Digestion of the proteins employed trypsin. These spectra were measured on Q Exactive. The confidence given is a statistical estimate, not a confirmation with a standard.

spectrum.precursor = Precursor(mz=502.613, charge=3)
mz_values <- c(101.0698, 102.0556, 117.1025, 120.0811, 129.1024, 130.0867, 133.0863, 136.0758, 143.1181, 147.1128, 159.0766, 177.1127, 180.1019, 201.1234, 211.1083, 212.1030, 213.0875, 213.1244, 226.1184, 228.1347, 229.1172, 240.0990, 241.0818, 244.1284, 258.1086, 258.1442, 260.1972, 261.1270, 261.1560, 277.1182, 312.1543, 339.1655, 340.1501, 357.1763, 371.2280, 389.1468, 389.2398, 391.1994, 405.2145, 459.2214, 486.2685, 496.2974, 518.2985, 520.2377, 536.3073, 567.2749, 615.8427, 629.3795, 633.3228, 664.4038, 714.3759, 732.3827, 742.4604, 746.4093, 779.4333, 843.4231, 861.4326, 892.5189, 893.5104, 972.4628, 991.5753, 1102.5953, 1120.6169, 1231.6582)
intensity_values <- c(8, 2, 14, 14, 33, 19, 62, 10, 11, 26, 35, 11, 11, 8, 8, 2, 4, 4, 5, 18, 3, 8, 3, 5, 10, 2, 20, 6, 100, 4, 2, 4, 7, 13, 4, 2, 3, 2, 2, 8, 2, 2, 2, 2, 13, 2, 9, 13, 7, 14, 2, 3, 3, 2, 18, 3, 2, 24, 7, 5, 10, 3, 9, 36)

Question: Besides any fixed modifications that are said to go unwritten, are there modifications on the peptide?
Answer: No, there is none to report.

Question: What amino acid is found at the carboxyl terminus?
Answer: K = lysine.

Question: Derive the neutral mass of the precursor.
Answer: Mass (neutral) 1504.817 Da, computed as (m/z − 1.00728) × 3.

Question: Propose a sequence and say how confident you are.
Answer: SAVQEVLDKFEIK
Certainty: high, 99%

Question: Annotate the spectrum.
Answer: Q immonium = 101.07, E immonium = 102.06, F immonium = 120.08, y(1)-18 = 129.10, y(1)-17 = 130.09, y(1) = 147.11, b(2) = 159.08, b(3) = 258.14, y(2) = 260.20, VQE-18 internal = 339.17, VQE internal = 357.18, y(3)-18 = 371.23, y(3) = 389.24, DKF internal = 391.20, KFE internal = 405.21, y(8)^2 = 496.30, y(4)-18 = 518.30, DKFE internal = 520.24, y(4) = 536.31, y(10)-18^2 = 615.84, y(5) = 664.40, y(6) = 779.43, y(7) = 892.52, y(8) = 991.58, y(9) = 1120.62, y(10)-17 = 1231.66